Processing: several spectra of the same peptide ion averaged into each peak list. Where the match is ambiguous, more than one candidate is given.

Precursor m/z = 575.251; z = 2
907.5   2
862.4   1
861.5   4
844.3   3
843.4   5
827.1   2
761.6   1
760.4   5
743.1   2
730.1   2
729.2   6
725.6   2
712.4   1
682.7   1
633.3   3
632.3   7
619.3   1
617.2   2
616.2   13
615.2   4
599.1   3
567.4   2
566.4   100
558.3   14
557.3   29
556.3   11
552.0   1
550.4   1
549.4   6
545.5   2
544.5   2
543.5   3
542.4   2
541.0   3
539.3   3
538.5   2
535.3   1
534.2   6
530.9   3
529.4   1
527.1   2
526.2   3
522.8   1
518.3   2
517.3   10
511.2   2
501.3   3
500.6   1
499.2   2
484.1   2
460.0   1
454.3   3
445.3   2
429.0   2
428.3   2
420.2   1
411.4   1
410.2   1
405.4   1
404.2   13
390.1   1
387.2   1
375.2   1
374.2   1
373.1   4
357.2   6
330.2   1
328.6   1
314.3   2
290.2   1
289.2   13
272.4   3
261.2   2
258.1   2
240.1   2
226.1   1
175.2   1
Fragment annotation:
289.2,y2
373.1,b3-NH3
374.2,b3-NH3 isotope
404.2,y3
405.4,y3 isotope
454.3,y7(2+)
501.3,b4-NH3
511.2,y8(2+)
517.3,y4
566.4,precursor-H2O(2+)
615.2,b5-H2O
616.2,b5-NH3
617.2,b5-NH3 isotope
632.3,y5
633.3,b5
760.4,y6
761.6,y6 isotope
843.4,b7-H2O
861.5,b7
862.4,b7 isotope
Peptide call: QNM[Oxidation]QDLDNR
Estimated probability: 99%
Mods: oxidation on M3
Formula: C43H72N16O19S
Calculated mass: 1148.4880 Da
Bonds covered: 7 of 8
Source protein: Protein yop1 (yop1, Q9UU91)
Organism: Schizosaccharomyces pombe

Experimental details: The sample was sourced from Schizosaccharomyces pombe. These are CID spectra. Fragment m/z values are accurate only to about 0.5.